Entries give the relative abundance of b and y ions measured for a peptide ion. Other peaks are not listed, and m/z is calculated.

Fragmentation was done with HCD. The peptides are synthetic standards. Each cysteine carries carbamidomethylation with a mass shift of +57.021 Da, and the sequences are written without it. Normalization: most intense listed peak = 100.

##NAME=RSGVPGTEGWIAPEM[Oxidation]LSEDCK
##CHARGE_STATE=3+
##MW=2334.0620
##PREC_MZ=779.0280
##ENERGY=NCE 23
peak_mz	Abund %	Ion
147.113	4	y1+
307.143	8	y2+
400.230	33	b4+
421.212	4	b9++
422.170	5	y3+
514.251	53	b10++
551.213	2	y4+
562.734	85	y9++
570.793	68	b11++
598.252	60	y10++
606.312	77	b12++
638.245	7	y5+
654.794	10	y11++
747.834	5	y12++
776.345	2	y13++
784.395	8	b8+
841.416	25	b9+
849.419	6	b16++
898.365	2	y7+
968.427	6	y17++
1027.496	49	b10+
1124.460	100	y9+
1140.580	24	b11+
1195.497	54	y10+
1211.617	37	b12+
1308.581	10	y11+

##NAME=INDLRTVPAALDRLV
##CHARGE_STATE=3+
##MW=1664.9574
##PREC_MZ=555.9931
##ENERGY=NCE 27
peak_mz	Abund %	Ion
118.086	2	y1+
228.134	7	b2+
231.170	1	y2+
306.677	1	b5++
308.195	4	y5++
343.161	3	b3+
343.713	2	y6++
357.201	9	b6++
387.271	4	y3+
406.735	11	b7++
427.758	100	y8++
455.261	5	b8++
477.293	2	y9++
490.780	7	b9++
502.298	21	y4+
526.298	4	b10++
582.840	1	b11++
605.867	2	y11++
612.346	2	b5+
615.382	25	y5+
662.409	12	y12++
686.420	35	y6+
713.394	13	b6+
718.404	1	b13++
719.922	32	y13++
757.457	21	y7+
774.946	2	b14++
776.944	48	y14++
812.462	55	b7+
854.509	58	y8+
980.552	6	b9+
1051.589	6	b10+

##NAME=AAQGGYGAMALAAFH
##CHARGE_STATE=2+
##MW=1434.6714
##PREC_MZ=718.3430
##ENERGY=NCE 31
peak_mz	Abund %	Ion
136.074	19	Imm-Y
143.081	43	b2+
156.077	100	y1+
271.140	28	b3+
303.145	60	y2+
328.162	16	b4+
374.182	55	y3+
385.183	11	b5+
445.219	64	y4+
526.255	1	y10++
548.246	9	b6+
558.303	38	y5+
629.341	40	y6+
647.306	6	y13++
676.305	6	b8+
682.824	1	y14++
760.381	40	y7+
807.345	3	b9+
831.418	21	y8+
878.383	3	b10+
888.440	70	y9+
991.467	2	b11+
1051.503	20	y10+
1062.504	1	b12+
1108.524	20	y11+
1165.546	59	y12+
1293.604	1	y13+